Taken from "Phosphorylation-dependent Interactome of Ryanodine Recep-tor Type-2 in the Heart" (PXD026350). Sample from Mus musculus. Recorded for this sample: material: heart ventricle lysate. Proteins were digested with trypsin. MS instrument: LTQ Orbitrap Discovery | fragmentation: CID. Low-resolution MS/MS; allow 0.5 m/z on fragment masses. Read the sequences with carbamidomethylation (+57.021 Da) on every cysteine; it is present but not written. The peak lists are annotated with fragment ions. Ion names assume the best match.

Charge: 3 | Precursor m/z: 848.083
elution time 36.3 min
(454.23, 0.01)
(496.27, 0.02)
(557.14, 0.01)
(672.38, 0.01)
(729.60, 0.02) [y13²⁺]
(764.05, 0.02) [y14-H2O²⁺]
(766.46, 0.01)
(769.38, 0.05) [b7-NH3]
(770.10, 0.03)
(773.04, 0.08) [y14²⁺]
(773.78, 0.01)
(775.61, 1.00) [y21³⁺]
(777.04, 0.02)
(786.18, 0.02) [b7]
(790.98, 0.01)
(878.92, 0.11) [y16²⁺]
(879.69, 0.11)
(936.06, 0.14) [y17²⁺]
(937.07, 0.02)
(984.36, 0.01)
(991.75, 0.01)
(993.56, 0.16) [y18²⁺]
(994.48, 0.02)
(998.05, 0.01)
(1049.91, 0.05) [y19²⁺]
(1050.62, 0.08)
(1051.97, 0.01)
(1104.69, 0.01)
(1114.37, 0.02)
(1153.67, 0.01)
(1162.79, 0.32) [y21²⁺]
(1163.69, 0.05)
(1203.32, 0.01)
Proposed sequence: M(ox)APQLDNPDSPQQISISNSEARK (firm, 99%)
Cleavages seen: 7 of 22
Species: Mus musculus
Precursor neutral mass: 2541.227 Da